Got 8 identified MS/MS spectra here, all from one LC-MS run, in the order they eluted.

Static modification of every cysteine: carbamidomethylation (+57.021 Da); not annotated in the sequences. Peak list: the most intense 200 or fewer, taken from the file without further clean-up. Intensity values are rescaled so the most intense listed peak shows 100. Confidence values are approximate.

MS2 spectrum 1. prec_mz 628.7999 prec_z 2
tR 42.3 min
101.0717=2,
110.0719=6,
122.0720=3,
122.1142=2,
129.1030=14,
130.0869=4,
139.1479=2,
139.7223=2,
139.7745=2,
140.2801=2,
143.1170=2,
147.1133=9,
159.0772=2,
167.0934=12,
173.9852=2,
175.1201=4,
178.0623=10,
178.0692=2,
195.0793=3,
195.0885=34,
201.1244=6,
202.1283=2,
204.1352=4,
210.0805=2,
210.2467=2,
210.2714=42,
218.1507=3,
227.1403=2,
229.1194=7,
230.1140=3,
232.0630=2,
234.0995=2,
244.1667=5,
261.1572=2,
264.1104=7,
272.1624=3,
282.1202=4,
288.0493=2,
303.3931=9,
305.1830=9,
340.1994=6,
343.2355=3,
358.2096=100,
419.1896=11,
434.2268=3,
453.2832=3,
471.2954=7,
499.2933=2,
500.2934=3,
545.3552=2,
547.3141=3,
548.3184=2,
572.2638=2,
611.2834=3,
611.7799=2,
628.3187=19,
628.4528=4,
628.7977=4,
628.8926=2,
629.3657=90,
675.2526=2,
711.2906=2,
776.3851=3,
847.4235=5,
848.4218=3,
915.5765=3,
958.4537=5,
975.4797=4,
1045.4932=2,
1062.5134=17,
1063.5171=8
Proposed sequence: GHSQANDLESAK
Est. probability: 0.99
Runners-up: nothing close
Bond coverage: 9 of 11; Protein: Leucine-rich PPR motif-containing protein, mitochondrial (bsf, Q9VJ86)
Interpreted peaks: imm(Q) at 101.0717, imm(H) at 110.0719, y1-H2O at 129.1030, y1-NH3 at 130.0869, y1 at 147.1133, a2 at 167.0934, b2 at 195.0885, y2-NH3 at 201.1244, y2-NH3 isotope at 202.1283, y2 at 218.1507, b3-H2O at 264.1104, b3 at 282.1202, y3 at 305.1830, y4 at 434.2268, y5 at 547.3141, y5 isotope at 548.3184, precursor 2+ at 628.7977, y7 at 776.3851, y8 at 847.4235, y8 isotope at 848.4218, y9-NH3 at 958.4537, y9 at 975.4797, y10-NH3 at 1045.4932, y10 at 1062.5134, y10 isotope at 1063.5171

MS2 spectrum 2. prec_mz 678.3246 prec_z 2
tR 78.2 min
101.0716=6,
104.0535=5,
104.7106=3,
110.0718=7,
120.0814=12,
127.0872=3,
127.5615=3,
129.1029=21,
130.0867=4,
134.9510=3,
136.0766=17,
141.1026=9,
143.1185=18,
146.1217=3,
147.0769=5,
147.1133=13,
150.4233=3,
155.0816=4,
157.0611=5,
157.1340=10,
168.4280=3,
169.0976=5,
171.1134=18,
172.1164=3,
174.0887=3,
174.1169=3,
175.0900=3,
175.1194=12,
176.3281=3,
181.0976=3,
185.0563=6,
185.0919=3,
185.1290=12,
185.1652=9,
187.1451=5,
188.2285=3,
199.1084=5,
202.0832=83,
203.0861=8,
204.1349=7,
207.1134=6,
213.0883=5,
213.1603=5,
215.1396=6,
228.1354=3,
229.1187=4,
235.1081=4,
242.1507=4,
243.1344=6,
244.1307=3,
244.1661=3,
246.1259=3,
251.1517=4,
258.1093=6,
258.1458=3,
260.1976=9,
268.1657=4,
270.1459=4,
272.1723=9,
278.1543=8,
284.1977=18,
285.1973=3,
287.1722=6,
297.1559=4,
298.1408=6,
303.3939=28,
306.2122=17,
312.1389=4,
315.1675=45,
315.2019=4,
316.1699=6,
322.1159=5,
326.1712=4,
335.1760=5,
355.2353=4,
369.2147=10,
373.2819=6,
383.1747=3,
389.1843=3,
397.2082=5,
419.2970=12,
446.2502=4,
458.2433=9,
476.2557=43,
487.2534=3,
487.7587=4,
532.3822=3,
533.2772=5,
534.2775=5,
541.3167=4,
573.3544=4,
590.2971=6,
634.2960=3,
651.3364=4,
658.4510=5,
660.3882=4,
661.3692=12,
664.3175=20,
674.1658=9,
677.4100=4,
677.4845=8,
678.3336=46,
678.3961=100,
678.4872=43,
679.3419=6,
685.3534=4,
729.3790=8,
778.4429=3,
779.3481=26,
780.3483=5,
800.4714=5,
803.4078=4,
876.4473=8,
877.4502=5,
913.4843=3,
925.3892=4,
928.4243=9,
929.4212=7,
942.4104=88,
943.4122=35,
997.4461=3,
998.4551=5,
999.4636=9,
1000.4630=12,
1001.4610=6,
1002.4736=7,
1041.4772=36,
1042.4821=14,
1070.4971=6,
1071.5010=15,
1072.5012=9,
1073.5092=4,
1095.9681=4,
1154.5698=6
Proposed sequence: SNLVYDNNNFR
Est. probability: 0.99
Runners-up: nothing close
Bond coverage: 6 of 10; Protein: V-type proton ATPase subunit S1 (VhaAC45, Q7JR49)
Interpreted peaks: imm(F) at 120.0814, imm(Y) at 136.0766, a2 at 174.0887, y1 at 175.1194, b2-NH3 at 185.0563, b2 at 202.0832, b2 isotope at 203.0861, a3 at 287.1722, b3-H2O at 297.1559, b3-NH3 at 298.1408, b3 at 315.1675, b3 isotope at 316.1699, b4-NH3 at 397.2082, y5 at 664.3175, y6 at 779.3481, y6 isotope at 780.3483, y7-NH3 at 925.3892, y7 at 942.4104, y7 isotope at 943.4122, y8 at 1041.4772, y8 isotope at 1042.4821, y9 at 1154.5698

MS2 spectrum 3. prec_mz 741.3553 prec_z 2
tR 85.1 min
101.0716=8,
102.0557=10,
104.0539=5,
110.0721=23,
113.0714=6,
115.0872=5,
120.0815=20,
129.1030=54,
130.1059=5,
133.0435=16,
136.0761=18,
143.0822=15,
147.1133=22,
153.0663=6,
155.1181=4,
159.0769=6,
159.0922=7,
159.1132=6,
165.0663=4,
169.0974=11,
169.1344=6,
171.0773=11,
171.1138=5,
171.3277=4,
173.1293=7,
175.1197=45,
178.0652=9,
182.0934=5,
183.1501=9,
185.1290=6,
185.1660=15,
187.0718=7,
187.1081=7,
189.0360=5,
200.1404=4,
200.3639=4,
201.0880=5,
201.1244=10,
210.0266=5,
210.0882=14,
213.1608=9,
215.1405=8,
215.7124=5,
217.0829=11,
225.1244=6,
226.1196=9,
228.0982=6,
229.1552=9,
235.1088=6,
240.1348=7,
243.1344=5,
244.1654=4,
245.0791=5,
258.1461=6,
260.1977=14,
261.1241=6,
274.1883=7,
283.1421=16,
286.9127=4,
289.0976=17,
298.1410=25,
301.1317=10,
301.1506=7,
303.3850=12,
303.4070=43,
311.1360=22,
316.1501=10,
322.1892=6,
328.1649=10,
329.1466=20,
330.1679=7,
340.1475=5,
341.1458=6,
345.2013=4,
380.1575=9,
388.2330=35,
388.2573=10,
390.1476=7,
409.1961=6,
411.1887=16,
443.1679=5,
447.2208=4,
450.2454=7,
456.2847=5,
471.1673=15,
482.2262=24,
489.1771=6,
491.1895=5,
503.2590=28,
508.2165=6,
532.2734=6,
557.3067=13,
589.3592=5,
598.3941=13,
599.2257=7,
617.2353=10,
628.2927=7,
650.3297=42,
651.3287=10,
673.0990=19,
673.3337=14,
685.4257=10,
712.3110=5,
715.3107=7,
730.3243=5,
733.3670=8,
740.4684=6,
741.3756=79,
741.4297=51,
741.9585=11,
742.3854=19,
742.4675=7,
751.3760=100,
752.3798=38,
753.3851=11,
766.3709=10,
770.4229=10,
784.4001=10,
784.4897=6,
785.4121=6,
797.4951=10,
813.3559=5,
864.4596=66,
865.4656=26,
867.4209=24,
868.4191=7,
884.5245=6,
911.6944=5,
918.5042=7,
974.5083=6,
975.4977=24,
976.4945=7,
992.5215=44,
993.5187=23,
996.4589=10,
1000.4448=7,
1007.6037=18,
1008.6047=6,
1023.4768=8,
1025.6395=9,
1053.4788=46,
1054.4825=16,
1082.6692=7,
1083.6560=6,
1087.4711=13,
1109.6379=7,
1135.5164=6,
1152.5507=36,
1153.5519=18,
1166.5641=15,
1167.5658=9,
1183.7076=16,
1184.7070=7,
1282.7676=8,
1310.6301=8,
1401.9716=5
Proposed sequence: VSELGETGCVQFR
Est. probability: 0.90
Runners-up: nothing close
Bond coverage: 9 of 12; Protein: V-type proton ATPase subunit a (Vha100-2, Q9VE75)
Interpreted peaks: imm(Q) at 101.0716, imm(E) at 102.0557, imm(F) at 120.0815, imm(C(cam)) at 133.0435, a2 at 159.1132, b2-H2O at 169.0974, y1 at 175.1197, b2 at 187.1081, b3-H2O at 298.1410, b3 at 316.1501, y2 at 322.1892, y3 at 450.2454, y6 at 766.3709, y7 at 867.4209, y7 isotope at 868.4191, y8 at 996.4589, y9 at 1053.4788, y9 isotope at 1054.4825, y10 at 1166.5641, y10 isotope at 1167.5658

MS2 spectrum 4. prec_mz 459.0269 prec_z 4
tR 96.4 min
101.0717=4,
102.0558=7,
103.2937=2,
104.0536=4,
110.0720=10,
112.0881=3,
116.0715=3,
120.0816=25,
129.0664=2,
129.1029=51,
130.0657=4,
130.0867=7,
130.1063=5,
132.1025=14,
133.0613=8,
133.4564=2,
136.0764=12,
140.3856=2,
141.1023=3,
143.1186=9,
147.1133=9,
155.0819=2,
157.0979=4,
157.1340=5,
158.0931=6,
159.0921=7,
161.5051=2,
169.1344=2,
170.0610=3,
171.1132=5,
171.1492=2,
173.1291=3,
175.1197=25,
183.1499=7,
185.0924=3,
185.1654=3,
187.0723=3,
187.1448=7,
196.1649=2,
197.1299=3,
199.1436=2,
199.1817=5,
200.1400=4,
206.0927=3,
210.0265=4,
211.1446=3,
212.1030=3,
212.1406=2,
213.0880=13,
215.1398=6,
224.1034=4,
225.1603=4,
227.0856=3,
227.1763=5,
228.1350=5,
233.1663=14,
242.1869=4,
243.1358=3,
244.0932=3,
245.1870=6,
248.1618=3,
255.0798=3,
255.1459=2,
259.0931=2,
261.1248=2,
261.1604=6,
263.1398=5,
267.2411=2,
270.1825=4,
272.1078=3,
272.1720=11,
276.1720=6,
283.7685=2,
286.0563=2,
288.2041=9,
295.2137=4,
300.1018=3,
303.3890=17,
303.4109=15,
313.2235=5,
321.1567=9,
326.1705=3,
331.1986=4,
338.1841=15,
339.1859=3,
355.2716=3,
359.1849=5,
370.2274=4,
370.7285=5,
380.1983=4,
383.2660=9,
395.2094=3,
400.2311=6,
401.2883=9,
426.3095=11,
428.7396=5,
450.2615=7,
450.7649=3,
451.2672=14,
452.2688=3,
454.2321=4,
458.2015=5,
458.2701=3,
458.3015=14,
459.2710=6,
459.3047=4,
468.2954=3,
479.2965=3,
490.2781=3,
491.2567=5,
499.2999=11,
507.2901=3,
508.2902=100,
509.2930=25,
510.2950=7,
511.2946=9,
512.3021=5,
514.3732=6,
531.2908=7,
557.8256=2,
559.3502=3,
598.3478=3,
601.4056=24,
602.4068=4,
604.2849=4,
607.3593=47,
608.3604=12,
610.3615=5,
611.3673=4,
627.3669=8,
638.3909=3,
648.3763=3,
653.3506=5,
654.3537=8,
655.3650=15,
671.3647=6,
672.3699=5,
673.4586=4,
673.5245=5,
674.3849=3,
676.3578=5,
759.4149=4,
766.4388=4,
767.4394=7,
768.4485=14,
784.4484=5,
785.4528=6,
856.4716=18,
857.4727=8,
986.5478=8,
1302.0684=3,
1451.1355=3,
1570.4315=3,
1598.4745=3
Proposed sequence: AKLLPDPLKPPYVQPR picked at isotope +1
Est. probability: 0.99
Runners-up: nothing close
Bond coverage: 11 of 15; Protein: Mitochondrial import inner membrane translocase subunit TIM50-C (ttm50, Q9W4V8)
Interpreted peaks: imm(Q) at 101.0717, imm(R-NH3) at 112.0881, imm(Y) at 136.0764, y1-NH3 at 158.0931, y1 at 175.1197, b2 at 200.1400, y2-NH3 at 255.1459, y2 at 272.1720, b3-H2O at 295.2137, b3 at 313.2235, y3 at 400.2311, b4 at 426.3095, y7 2+ at 428.7396, y4 at 499.2999, y13 3+ at 507.2901, precursor 3+ at 611.3673, b6 at 638.3909, y11 2+ at 655.3650, y6 at 759.4149, y7 at 856.4716, y7 isotope at 857.4727

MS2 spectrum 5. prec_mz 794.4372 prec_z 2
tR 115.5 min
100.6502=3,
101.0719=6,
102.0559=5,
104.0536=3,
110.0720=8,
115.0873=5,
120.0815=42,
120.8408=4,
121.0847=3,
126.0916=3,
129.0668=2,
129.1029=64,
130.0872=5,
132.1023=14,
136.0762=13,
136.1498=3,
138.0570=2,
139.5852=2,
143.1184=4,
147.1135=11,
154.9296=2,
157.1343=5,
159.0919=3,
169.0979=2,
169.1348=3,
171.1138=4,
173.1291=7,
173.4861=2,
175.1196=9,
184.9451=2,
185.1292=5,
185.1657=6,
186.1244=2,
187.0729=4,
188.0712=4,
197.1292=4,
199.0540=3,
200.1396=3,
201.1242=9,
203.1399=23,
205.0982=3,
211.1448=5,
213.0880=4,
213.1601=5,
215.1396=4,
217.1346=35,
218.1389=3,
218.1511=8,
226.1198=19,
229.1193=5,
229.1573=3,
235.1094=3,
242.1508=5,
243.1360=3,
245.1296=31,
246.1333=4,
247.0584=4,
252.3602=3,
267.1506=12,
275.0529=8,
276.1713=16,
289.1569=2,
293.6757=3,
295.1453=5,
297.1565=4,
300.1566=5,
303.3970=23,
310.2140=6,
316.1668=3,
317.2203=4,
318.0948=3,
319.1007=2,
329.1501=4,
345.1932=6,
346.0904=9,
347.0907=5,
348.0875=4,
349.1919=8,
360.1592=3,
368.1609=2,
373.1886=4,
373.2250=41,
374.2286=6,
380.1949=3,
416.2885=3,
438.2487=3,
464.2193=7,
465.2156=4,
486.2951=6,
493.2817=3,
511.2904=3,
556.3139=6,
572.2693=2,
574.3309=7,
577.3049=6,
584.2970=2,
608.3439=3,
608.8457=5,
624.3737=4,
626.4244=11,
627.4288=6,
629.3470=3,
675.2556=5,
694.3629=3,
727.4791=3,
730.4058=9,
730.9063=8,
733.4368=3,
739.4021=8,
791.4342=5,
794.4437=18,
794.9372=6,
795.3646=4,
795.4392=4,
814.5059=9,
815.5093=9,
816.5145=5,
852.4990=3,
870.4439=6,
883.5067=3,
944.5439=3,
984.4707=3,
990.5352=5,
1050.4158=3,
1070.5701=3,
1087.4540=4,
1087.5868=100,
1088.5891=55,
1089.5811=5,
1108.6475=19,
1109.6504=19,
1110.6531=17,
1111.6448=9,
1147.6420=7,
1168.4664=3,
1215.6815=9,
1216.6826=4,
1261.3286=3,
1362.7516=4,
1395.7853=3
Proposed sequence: GAPFKPAQTLLDMAK
Est. probability: 0.99
Runners-up: nothing close
Bond coverage: 11 of 14; Protein: Trifunctional enzyme subunit alpha, mitochondrial (Mtpalpha, Q9V397)
Interpreted peaks: a2 at 101.0719, imm(M) at 104.0536, imm(F) at 120.0815, imm(F) isotope at 121.0847, b2 at 129.0668, y1-H2O at 129.1029, y1-NH3 at 130.0872, y1 at 147.1135, y2-H2O at 200.1396, y2-NH3 at 201.1242, y2 at 218.1511, b3 at 226.1198, internal-PAQ at 297.1565, internal-APF at 316.1668, a4 at 345.1932, y3 at 349.1919, internal-LDM at 360.1592, b4 at 373.1886, internal-PFK at 373.2250, internal-PFK isotope at 374.2286, y4 at 464.2193, internal-PAQTL at 511.2904, y5 at 577.3049, y11 2+ at 608.3439, y11 2+ isotope at 608.8457, internal-PAQTLL at 624.3737, y13 2+ at 730.4058, y13 2+ isotope at 730.9063, y7 at 791.4342, y9 at 990.5352, y10-NH3 at 1070.5701, y10 at 1087.5868, y10 isotope at 1088.5891, y11 at 1215.6815, y11 isotope at 1216.6826, y12 at 1362.7516

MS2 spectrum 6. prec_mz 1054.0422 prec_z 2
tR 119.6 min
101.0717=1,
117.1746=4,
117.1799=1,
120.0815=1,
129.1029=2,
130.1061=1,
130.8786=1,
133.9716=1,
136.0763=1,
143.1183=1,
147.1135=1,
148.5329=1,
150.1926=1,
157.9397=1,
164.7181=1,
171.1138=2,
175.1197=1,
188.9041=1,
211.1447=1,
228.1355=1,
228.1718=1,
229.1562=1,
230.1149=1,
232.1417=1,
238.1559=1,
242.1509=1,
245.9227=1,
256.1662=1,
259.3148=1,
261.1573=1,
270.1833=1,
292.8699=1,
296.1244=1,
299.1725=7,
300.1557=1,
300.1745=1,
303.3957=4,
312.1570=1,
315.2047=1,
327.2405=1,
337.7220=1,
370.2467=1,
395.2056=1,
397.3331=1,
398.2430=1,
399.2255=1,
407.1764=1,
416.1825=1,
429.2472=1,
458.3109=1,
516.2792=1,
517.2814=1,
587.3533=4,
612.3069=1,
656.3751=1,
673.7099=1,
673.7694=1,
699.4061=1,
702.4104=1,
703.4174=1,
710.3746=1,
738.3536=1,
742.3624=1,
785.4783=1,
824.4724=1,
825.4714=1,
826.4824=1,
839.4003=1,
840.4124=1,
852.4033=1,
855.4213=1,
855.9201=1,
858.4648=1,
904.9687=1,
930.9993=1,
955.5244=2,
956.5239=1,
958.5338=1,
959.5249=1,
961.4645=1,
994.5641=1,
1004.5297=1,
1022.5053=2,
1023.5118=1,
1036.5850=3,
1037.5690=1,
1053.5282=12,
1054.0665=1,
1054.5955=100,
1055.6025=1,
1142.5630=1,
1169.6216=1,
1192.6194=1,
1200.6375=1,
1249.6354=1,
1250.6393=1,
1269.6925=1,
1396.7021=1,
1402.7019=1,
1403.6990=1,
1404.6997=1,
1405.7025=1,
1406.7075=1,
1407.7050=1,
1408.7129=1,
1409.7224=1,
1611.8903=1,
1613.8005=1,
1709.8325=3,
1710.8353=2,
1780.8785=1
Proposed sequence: GIQVPSEFGGLGLNNTQYGR
Est. probability: 0.99
Runners-up: nothing close
Bond coverage: 12 of 19
Interpreted peaks: imm(Q) at 101.0717, imm(F) at 120.0815, imm(Y) at 136.0763, a2 at 143.1183, b2 at 171.1138, y1 at 175.1197, internal-GGL at 228.1355, y2 at 232.1417, b3 at 299.1725, b3 isotope at 300.1745, a4 at 370.2467, y3 at 395.2056, b4 at 398.2430, y6 at 738.3536, y7 at 852.4033, y16 2+ at 855.4213, y16 2+ isotope at 855.9201, y9 at 1022.5053, y9 isotope at 1023.5118, y11 at 1192.6194, y12 at 1249.6354, y12 isotope at 1250.6393, y13 at 1396.7021, y16 at 1709.8325, y16 isotope at 1710.8353

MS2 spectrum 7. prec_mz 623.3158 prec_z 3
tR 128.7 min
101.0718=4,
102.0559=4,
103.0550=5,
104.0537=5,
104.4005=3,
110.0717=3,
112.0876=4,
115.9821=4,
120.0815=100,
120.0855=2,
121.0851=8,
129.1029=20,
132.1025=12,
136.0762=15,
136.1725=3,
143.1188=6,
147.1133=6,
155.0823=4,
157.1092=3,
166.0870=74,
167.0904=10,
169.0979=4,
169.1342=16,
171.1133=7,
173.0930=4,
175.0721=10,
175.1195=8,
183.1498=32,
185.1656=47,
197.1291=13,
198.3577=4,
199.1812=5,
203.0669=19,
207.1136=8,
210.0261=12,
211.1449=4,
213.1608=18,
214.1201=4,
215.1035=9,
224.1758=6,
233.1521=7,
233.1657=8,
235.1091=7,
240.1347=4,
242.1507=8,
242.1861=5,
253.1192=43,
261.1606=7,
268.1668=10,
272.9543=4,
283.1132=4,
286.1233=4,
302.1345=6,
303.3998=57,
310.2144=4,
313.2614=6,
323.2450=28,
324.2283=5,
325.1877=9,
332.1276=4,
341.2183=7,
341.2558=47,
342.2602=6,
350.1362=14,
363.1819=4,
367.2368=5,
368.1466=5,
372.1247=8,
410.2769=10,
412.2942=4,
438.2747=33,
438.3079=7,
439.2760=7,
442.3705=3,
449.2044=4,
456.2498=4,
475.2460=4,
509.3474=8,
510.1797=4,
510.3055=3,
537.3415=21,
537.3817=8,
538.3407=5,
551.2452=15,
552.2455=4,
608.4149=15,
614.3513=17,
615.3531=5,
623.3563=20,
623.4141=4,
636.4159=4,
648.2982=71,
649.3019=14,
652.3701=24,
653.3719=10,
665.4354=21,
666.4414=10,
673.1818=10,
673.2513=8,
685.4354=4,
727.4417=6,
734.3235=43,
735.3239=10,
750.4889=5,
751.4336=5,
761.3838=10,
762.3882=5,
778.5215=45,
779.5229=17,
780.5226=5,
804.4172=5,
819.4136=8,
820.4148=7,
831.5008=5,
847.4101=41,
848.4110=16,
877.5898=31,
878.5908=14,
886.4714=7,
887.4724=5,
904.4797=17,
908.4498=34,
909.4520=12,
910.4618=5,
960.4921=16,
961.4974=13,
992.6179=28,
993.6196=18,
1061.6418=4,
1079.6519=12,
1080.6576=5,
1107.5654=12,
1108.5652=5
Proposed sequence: RQDYGNIIFLPGMMGR
Est. probability: 0.99
Runners-up: nothing close
Bond coverage: 8 of 15; Protein: Probable cytochrome P450 12a5, mitochondrial (Cyp12a5, Q9VE01)
Interpreted peaks: imm(Q) at 101.0718, imm(M) at 104.0537, imm(R-NH3) at 112.0876, imm(F) at 120.0815, imm(F) isotope at 121.0851, imm(Y) at 136.0762, y1-H2O at 157.1092, y1 at 175.1195, internal-LPG at 268.1668, internal-PGM at 286.1233, b5-NH3 2+ at 302.1345, internal-NII at 341.2183, y3 at 363.1819, y5 at 551.2452, y5 isotope at 552.2455, y6 at 648.2982, y6 isotope at 649.3019, b6 at 734.3235, b6 isotope at 735.3239, y7 at 761.3838, y7 isotope at 762.3882, a7 at 819.4136, a7 isotope at 820.4148, b7 at 847.4101, b7 isotope at 848.4110, y8 at 908.4498, y8 isotope at 909.4520, y8 2nd isotope at 910.4618, b8 at 960.4921, b8 isotope at 961.4974, b9 at 1107.5654, b9 isotope at 1108.5652

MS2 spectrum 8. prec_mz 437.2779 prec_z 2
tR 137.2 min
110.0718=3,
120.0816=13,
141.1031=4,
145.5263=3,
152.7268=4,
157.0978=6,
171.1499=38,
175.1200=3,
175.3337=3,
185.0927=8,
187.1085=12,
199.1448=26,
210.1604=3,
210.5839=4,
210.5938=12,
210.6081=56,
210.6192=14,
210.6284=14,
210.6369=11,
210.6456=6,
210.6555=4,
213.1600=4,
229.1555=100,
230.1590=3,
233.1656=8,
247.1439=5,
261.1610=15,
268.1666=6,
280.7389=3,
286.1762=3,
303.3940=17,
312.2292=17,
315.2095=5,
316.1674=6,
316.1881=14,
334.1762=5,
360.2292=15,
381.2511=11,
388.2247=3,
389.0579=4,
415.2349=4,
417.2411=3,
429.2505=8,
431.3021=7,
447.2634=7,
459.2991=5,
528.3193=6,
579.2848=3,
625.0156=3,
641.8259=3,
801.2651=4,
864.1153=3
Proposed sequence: VVLFVSPL
Est. probability: 0.95
Runners-up: nothing close
Bond coverage: 5 of 7; Protein: MICOS complex subunit Mic60 (Mitofilin, P91928)
Interpreted peaks: imm(F) at 120.0816, a2 at 171.1499, b2 at 199.1448, y2 at 229.1555, y2 isotope at 230.1590, b3 at 312.2292, internal-FVS-H2O at 316.1674, y3 at 316.1881, internal-FVS at 334.1762, internal-VLF at 360.2292, a4 at 431.3021, internal-LFVS at 447.2634, b4 at 459.2991

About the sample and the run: Species: Drosophila melanogaster. Proteins were subjected to digestion with trypsin. Peptide fragmentation: HCD.